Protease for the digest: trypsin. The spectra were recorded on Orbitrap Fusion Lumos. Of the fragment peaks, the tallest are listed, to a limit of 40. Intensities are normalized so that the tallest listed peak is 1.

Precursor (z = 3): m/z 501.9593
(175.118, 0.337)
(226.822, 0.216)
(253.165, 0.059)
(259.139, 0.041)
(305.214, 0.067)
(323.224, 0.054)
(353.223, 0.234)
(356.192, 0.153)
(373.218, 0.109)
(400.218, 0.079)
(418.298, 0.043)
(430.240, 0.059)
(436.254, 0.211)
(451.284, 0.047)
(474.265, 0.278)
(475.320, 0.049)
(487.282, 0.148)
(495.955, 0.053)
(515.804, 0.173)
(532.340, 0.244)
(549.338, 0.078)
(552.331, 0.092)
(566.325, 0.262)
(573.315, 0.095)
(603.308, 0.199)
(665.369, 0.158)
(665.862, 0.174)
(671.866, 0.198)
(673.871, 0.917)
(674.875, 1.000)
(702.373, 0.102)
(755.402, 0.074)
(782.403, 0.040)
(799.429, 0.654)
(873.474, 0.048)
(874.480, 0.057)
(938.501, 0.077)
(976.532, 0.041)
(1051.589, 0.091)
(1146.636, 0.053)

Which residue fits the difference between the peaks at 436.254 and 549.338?
Observed difference: 113.084. Matching residue: leucine or isoleucine (L/I). Residue mass: 113.084.

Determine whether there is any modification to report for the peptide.
Yes, the peptide has a TMTpro tag on the N-terminus.

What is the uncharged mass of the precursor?
(m/z − 1.00728) × 3 = 1502.856 Da.

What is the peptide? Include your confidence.
[TMTpro]-MLRPVETPTR
Reliability: 0.99
Could also be: none

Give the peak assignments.
799.43 y7
175.12 y1
474.27 y4
566.33 b7 2+
353.22 b3 2+
436.25 b1
603.31 y5
515.80 b6 2+
356.19 y3-NH3
373.22 y3
702.37 y6
1051.59 y9-NH3
400.22 y7 2+
549.34 b2
938.50 y8-NH3
305.21 intact tag
495.96 precursor-H2O 3+
451.28 b5 2+
259.14 y2-NH3
782.40 y7-NH3

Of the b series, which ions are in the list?
b1, b2, b3, b5, b6 and b7.

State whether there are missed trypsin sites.
Count: 0.